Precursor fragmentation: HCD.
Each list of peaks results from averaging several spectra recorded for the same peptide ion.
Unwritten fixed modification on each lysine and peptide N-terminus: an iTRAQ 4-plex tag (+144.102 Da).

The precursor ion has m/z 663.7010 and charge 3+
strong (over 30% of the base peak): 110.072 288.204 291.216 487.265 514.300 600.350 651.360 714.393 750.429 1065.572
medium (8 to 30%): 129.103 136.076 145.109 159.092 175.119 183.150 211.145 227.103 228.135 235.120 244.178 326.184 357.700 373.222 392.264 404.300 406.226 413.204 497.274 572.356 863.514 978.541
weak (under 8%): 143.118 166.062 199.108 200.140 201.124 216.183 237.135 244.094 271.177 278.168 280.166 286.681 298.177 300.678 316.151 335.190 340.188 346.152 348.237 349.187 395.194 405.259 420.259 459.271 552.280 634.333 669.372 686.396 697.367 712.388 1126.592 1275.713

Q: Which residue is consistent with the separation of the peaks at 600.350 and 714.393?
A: The distance between the peaks is 114.043, which fits the residue mass of asparagine (N), 114.043.

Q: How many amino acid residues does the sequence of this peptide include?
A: Residues: 16.

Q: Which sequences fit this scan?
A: VENINPLSDIVHPELR (99%)

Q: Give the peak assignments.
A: imm H = 110.072, intact tag = 145.109, y1+ = 175.119, internal PL-CO = 183.150, internal PE-CO = 199.108, internal NI-CO = 200.140, internal LS = 201.124, internal PL = 211.145, a1+ = 216.183, internal PE = 227.103, internal NI = 228.135, internal HP = 235.120, internal VH = 237.135, internal EN = 244.094, b1+ = 244.178, y2-NH3+ = 271.177, internal PLS-H2O = 280.166, y2+ = 288.204, internal PLS = 298.177, internal LSD = 316.151, y5++ = 326.184, internal PEL = 340.188, b2+ = 373.222, internal PLSD = 413.204, a3+ = 459.271, b3+ = 487.265, y4-NH3+ = 497.274, y4+ = 514.300, a4+ = 572.356, b4+ = 600.350, y5-NH3+ = 634.333, y5+ = 651.360, a5+ = 686.396, b5-NH3+ = 697.367, b5+ = 714.393, y6+ = 750.429, y7+ = 863.514, y8+ = 978.541, y9+ = 1065.572, b9+ = 1126.592, y11+ = 1275.713

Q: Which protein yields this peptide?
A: P-type sodium-transporting ATPase4 (ATP4, A0A143ZZK9), residues 1096 to 1111.

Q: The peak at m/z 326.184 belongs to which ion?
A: The peak at m/z 326.184 belongs to y5++, i.e. the last 5 residues (HPELR), charge 2+.